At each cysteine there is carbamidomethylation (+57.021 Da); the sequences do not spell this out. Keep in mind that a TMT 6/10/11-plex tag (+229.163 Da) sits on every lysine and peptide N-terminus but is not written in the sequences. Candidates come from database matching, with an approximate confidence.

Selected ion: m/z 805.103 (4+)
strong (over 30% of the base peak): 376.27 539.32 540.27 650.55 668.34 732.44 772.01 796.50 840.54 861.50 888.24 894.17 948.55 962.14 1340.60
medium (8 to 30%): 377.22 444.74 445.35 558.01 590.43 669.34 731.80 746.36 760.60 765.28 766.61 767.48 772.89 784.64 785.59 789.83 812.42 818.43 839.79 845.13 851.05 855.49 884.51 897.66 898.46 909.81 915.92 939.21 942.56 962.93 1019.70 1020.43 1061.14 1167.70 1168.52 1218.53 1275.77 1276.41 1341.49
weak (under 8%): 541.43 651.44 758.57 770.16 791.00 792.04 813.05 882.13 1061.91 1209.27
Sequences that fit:
* GLM(ox)AGGRPEGQYSEDEDT(ph)DTDEYK (confidence 70%)
* GLM(ox)AGGRPEGQYSEDEDTDT(ph)DEYK (confidence 25%)
Annotated peaks, taking the likeliest candidate: y1 376.27, y2 539.32, y3 668.34, y5 884.51, y10++ 770.16, b7++ 444.74, b9++ 558.01, b11++ 650.55, b12++ 731.80, b14++ 839.79, b15++ 897.66, b16++ 962.14, b17++ 1019.70, b19++ 1167.70, b21++ 1275.77, b13-H2O++ 766.61, b18-H3PO4++ 1061.14, y1 isotope 377.22, y2 isotope 540.27, y3 isotope 669.34

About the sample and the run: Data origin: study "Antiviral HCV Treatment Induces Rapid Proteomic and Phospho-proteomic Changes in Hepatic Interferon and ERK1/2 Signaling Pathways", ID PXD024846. This sample is of Homo sapiens origin. The study asks how the liver proteome and phosphoproteome change when chronic hepatitis C is treated with direct-acting antivirals. Paired liver biopsies from 8 patients, taken before and immediately after treatment, were TMT-labelled and analysed for global proteins and phosphopeptides. What were the spectra measured on? Orbitrap Fusion. Fragments were measured at unit resolution, so match them within 0.5 m/z.